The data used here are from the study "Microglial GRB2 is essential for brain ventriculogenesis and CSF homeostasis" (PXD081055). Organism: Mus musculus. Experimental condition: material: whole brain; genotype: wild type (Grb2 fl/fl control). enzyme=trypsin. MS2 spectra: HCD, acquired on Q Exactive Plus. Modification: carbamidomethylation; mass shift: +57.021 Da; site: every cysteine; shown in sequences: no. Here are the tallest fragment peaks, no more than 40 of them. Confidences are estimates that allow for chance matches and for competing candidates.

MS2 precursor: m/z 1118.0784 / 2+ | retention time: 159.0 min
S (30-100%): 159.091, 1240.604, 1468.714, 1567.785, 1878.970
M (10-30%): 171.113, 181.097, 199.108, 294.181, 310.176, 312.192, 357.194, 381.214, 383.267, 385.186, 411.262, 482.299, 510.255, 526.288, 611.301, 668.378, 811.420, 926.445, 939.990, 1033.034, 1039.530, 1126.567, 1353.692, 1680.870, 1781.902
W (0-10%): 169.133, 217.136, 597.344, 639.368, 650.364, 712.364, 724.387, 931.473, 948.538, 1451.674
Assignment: AVWPTLVDINSLDSLTEAYK, 0.99
Mods: none
Elemental formula: C102H159N23O33
Calculated monoisotopic mass: 2234.1471 Da
Intensity explained: 91%
Backbone bonds with an ion: 17 of 19
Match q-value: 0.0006
Observed mass: 2234.142 Da
Residues the ladder does not order: A1-V2, Y19-K20
Peaks accounted for:
159.091  imm(W)
1468.714  y13
1240.604  y11
1567.785  y14
1878.970  y17
526.288  int(PTLVD)
1353.692  y12
811.420  y7
312.192  int(PTL)
294.181  int(PTL-H2O)
1126.567  y10
926.445  y8
411.262  int(PTLV)
611.301  y5
199.108  int(PT)
1680.870  y15
381.214  y3
181.097  int(PT-H2O)
1039.530  y9
1033.034  y18++
510.255  y4
939.990  y17++
357.194  b3
310.176  y2
171.113  b2
385.186  int(WPT)
1781.902  y16
668.378  b6
639.368  int(PTLVDI)
650.364  b6-H2O
931.473  y17-NH3++
724.387  y6